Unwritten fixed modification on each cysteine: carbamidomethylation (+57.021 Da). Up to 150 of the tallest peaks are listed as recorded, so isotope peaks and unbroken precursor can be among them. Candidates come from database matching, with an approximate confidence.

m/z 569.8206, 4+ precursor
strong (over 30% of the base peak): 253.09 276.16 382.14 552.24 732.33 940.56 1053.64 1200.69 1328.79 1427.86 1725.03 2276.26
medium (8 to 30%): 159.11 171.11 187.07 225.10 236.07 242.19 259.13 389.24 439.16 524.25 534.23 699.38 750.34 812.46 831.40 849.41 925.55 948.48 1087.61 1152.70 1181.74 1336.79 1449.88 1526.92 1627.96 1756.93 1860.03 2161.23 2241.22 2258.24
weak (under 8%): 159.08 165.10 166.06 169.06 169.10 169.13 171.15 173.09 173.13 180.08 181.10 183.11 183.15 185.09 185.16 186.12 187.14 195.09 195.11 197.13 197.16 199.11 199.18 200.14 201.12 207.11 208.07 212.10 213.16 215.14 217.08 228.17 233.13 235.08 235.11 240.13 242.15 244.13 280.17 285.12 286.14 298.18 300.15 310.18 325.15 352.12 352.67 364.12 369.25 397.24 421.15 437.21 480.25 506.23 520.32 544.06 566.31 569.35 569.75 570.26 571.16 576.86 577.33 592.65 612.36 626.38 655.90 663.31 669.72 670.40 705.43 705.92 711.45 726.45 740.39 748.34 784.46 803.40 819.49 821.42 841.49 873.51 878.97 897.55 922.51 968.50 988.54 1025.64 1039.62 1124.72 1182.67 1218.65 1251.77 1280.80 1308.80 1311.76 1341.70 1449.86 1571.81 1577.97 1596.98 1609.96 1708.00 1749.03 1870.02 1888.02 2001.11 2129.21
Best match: DHEGLPTVVKLVDRNTLLKE [99%]
Modifications: none | Monoisotopic mass: 2275.2536 Da | Precursor mass error: -0.1 ppm | Protein: Cysteine--tRNA ligase, cytoplasmic (CARS1, P49589) | Location: 631-650 | Measured neutral mass: 2275.253 Da
Fragment assignments:
internal EG-CO: 159.08
internal EG-H2O: 169.06
internal GL: 171.11
internal TV-CO: 173.13
internal PT-H2O: 181.10
internal TV-H2O: 183.11
internal LV-CO: 185.16
internal EG: 187.07
internal TL-CO: 187.14
internal TL-H2O: 197.13
internal PT: 199.11
internal TV: 201.12
internal LV: 213.16
internal TL: 215.14
a2: 225.10
internal VK: 228.17
b2-H2O: 235.08
internal KL: 242.19
b2: 253.09
y2-NH3: 259.13
y2: 276.16
internal PTV-H2O: 280.17
internal PTV: 298.18
internal EGL: 300.15
b6(2+): 325.15
b3-H2O: 364.12
b3: 382.14
y3: 389.24
internal PTVV: 397.24
b4-H2O: 421.15
internal HEGL: 437.21
b4: 439.16
a5: 524.25
b5-H2O: 534.23
b5: 552.24
y11-H2O(2+): 655.90
y12-H2O(2+): 705.43
b7-H2O: 732.33
b7: 750.34
a8: 821.42
b8-H2O: 831.40
b8: 849.41
y7: 873.51
b16-H2O(2+): 878.97
b9: 948.48
y8: 988.54
y9: 1087.61
y10: 1200.69
y11-NH3: 1311.76
y11: 1328.79
y12: 1427.86
y13: 1526.92
y14-H2O: 1609.96
y14: 1627.96
y15-NH3: 1708.00
y15: 1725.03
b16-H2O: 1756.93
a17: 1860.03
b17-H2O: 1870.02
b17: 1888.02
b18: 2001.11
b19: 2129.21
y19: 2161.23
precursor: 2276.26

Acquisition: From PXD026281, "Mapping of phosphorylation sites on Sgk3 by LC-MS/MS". Derived from Homo sapiens. The sample: strain: HEK 293T cells (expression host); material: purified recombinant Sgk3 protein; extract: GluC digest. The protease here was Glu-C. The instrument used was Q Exactive. Fragment peaks have been charge-reduced to 1+ wherever their charge could be determined.